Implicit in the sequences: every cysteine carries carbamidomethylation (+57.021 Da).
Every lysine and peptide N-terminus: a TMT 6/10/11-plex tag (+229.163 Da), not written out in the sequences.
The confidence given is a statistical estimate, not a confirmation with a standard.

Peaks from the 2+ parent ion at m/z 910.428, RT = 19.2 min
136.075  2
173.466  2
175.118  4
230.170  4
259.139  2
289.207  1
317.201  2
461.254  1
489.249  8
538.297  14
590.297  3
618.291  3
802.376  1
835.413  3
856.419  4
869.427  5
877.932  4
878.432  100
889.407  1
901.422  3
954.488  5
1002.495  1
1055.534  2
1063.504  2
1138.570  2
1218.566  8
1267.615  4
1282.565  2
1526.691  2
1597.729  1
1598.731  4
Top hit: SGDEM[+15.9949]TSLTDYVTR
Reliability: confident
Competing matches: none
Calculated monoisotopic mass: 1818.8508 Da | Backbone bonds with an ion: 7 of 13 | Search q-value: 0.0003 | From protein: Heat shock protein hsp90-like protein (CTHT_0068330, G0SH15) | Protein positions: 451-464 | Protein's organism: Chaetomium thermophilum
Peak identities:
- 878.432: p-CH4SO 2+
- 538.297: y4
- 1218.566: b10-CH4SO
- 489.249: b3
- 954.488: y8
- 1267.615: y11-CH4SO
- 230.170: cleaved tag
- 175.118: y1
- 590.297: a4
- 901.422: p-H2O 2+
- 618.291: b4
- 1282.565: b10
- 1055.534: y9
- 259.139: y2-NH3
- 317.201: b1
- 1138.570: y10-CH4SO
- 1526.691: b12-H2O
- 136.075: immonium Y
- 889.407: b7-CH4SO
- 461.254: a3
- 802.376: b6-CH4SO
- 289.207: a1
- 1002.495: b8-CH4SO

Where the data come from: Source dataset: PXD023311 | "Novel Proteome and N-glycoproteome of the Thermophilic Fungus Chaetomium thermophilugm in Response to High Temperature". The biological source of the sample is Thermochaetoides thermophila. Conditions of this sample: strain: CGMCC 3.17990; material: mycelium; medium: CCM medium; time: 3 days growth; temperature: 30, 50 and 55 °C mixed in one TMT set; fraction: 6. Proteins were digested with trypsin. The fragmentation method was HCD, and the measurements were made on Q Exactive Plus.